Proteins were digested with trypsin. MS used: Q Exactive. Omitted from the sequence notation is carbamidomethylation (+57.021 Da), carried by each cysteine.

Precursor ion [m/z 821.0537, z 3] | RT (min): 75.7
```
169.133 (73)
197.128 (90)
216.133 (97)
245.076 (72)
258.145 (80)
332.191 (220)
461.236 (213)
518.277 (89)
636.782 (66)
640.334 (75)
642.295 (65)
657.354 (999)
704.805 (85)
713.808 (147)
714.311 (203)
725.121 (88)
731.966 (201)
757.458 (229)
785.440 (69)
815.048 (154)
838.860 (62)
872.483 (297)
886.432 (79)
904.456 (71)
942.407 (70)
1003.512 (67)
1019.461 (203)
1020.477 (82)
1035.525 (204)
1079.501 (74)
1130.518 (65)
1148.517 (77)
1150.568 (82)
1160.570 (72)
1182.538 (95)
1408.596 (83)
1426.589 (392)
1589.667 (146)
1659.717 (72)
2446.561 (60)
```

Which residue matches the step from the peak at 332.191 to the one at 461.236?
Gap of 129.045 observed, consistent with residue mass 129.043 for glutamate (E).

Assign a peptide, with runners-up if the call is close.
  EDFKDRIDEYDYSKPVEGQK [0.99]

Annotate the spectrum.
{"y6": 657.354, "b11": 1426.589, "y8": 872.483, "y3": 332.191, "y4": 461.236, "y17++": 1035.525, "b11++ isotope": 714.311, "b8": 1019.461, "parent-H2O+++": 815.048, "b11++": 713.808, "b12": 1589.667, "int. SK": 216.133, "int. PV": 197.128, "y9++": 518.277, "b11-H2O++": 704.805, "b11-H2O": 1408.596, "y10": 1150.568, "y2-NH3": 258.145, "b7-H2O": 886.432, "b9": 1148.517, "y6-NH3": 640.334, "int. PV-CO": 169.133, "b2": 245.076, "b7": 904.456, "y7": 785.440, "b9-H2O": 1130.518, "b13++": 838.860}

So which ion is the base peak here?
The identity of the m/z 657.354 peak is y6: the last 6 residues (PVEGQK), charge 1+.

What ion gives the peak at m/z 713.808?
The annotation at m/z 713.808 is b11++, which stands for the first 11 residues (EDFKDRIDEYD), charge 2+.

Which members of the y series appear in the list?
y3, y4, y6, y7, y8, y9, y10 and y17.